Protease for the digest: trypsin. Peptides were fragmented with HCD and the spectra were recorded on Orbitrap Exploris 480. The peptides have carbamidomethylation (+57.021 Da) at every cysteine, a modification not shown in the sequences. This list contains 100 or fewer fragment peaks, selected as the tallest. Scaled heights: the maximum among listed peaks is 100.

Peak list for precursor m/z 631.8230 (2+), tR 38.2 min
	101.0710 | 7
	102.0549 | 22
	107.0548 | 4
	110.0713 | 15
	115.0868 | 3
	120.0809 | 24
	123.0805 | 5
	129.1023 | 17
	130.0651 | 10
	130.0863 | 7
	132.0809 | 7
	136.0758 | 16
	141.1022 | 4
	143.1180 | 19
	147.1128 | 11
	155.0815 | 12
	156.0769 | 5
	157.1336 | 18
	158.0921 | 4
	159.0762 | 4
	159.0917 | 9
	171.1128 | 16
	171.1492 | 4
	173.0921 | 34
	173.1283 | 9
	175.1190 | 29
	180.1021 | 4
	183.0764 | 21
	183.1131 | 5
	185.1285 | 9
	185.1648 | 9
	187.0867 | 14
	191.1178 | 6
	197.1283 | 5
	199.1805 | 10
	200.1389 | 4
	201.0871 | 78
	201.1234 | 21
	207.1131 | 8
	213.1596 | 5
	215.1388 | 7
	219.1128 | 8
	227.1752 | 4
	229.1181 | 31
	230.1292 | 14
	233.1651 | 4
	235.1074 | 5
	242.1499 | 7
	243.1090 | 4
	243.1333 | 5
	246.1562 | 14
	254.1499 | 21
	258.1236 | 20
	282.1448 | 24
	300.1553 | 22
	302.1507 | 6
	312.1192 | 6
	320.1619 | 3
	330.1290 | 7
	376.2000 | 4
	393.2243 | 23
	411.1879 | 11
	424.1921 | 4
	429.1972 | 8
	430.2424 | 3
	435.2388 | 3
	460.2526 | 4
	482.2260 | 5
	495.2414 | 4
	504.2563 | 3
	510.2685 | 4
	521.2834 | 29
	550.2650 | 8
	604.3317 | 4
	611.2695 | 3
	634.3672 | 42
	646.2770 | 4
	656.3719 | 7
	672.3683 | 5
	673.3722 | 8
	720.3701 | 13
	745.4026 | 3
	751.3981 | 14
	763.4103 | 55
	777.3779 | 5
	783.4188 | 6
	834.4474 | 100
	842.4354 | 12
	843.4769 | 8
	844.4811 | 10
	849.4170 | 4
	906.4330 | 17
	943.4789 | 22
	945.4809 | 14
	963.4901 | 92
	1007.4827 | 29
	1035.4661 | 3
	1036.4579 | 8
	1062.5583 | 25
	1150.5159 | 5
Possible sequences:
1. EAVEAELQFAR (0.99)
Theoretical neutral mass: 1261.6303 Da | Precursor mass error: +0.9 ppm | Backbone bonds with an ion: 9 of 10 | Observed mass: 1261.631 Da | Order not fixed by the main ion series: E1-A2
Ion assignments:
- y7, 834.4474
- y8, 963.4901
- b2, 201.0871
- y6, 763.4103
- y5, 634.3672
- a2, 173.0921
- int VE, 229.1181
- y4, 521.2834
- y1, 175.1190
- y9, 1062.5583
- b3-H2O, 282.1448
- immonium F, 120.0809
- y3, 393.2243
- a1, 102.0549
- b3, 300.1553
- b2-H2O, 183.0764
- int VE-CO, 201.1234
- int AV-CO, 143.1180
- int AV, 171.1128
- y2, 246.1562
- y8-H2O, 945.4809
- b4-H2O, 411.1879
- b4, 429.1972
- int FA, 219.1128
- int EAE, 330.1290
- int EL-CO, 215.1388
- int LQ, 242.1499
- immonium Q, 101.0710
- int FA-CO, 191.1178
- int EAE-H2O, 312.1192
- b5-H2O, 482.2260
- int EL, 243.1333
- y3-NH3, 376.2000
- y1-NH3, 158.0921
- int LQFA, 460.2526
- y4-NH3, 504.2563
- y6-H2O, 745.4026
- b6-H2O, 611.2695